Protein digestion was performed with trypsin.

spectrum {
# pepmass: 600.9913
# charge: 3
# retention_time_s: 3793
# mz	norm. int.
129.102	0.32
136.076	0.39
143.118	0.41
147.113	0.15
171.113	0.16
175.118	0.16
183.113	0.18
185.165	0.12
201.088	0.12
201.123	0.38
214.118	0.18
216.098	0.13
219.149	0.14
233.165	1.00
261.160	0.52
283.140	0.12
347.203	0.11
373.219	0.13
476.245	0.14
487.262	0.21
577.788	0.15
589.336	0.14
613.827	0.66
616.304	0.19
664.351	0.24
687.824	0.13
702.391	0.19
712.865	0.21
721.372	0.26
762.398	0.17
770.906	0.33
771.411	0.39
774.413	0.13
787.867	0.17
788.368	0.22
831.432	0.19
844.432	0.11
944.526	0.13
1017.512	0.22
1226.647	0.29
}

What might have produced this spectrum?
#1 LFVNTPNALEGNRVEK (confidence 0.99)

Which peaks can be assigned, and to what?
y1 at 147.11, y6 at 702.39, y7 at 831.43, y11 at 1226.65, y11++ at 613.83, y12++ at 664.35, y13++ at 721.37, y14++ at 770.91, b2 at 261.16, y1-H2O at 129.10, y13-NH3++ at 712.87, y14-NH3++ at 762.40, a2 at 233.17, internal VN at 214.12, internal NT at 216.10, internal PNA at 283.14, y14++ iso1 at 771.41
Probably mixed in: EVAEYGHGWGQLEATR, charge 3, m/z 601.62; its peaks: y1 at 175.12, y3 at 347.20, y4 at 476.25, y7 at 774.41, y9 at 1017.51